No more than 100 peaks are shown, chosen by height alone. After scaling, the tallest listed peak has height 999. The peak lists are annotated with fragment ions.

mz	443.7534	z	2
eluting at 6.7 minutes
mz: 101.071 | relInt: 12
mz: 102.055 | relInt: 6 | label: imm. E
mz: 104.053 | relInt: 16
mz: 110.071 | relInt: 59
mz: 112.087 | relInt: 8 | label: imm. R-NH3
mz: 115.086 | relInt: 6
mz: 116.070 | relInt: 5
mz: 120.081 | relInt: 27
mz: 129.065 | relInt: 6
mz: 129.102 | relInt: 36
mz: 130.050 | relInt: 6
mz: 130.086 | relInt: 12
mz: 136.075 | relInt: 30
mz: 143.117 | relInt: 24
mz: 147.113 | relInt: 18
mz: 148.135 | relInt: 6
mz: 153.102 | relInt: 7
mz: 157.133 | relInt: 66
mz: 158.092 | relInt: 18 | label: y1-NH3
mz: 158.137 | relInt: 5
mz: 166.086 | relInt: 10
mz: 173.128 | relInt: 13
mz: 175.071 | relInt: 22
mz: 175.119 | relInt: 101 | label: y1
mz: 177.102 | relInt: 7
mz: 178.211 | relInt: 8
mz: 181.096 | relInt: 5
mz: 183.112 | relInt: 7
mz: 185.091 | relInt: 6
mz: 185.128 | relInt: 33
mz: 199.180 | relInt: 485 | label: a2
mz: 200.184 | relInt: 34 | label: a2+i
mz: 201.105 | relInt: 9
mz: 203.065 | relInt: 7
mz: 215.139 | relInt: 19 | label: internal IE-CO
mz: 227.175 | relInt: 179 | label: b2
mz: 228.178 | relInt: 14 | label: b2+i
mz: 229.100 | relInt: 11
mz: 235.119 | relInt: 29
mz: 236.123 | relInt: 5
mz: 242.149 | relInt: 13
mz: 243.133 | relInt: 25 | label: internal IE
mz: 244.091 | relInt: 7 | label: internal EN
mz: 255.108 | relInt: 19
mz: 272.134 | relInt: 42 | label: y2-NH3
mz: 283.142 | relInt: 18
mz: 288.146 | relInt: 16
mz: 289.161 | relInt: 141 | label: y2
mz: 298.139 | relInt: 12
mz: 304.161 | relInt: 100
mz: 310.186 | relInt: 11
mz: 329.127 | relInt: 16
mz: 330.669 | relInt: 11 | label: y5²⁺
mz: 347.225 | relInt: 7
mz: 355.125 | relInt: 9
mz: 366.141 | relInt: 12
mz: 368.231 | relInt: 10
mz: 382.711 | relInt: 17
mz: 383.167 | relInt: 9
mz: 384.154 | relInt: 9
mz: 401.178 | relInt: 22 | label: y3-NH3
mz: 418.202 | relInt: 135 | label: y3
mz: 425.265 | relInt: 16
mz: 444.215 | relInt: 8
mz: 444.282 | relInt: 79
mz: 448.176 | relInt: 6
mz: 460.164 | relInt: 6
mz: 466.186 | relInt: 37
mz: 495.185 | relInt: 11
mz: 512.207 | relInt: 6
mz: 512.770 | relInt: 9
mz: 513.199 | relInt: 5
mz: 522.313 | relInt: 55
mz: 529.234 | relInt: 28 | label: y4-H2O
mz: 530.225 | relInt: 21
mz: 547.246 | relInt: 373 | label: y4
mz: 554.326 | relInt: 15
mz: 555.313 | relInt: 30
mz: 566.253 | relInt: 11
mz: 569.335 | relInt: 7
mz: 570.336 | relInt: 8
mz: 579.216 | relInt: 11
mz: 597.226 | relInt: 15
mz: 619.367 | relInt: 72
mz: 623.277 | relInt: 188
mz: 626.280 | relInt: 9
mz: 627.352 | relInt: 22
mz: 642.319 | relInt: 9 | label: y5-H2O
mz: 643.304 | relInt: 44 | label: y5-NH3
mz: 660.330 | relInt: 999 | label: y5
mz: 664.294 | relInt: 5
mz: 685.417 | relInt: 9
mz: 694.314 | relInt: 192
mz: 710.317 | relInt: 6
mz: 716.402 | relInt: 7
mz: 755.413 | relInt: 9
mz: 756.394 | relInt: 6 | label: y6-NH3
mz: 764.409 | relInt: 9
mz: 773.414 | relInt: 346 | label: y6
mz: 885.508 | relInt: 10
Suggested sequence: ILIEENR (99%)
Formula: C38H67N11O13
Bonds covered: 6 of 6
Precursor neutral mass: 885.492 Da

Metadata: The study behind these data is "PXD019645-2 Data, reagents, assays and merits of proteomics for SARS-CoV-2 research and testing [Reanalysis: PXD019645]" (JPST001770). Digestion of the proteins employed trypsin. Acquisition was done on Orbitrap Fusion Lumos.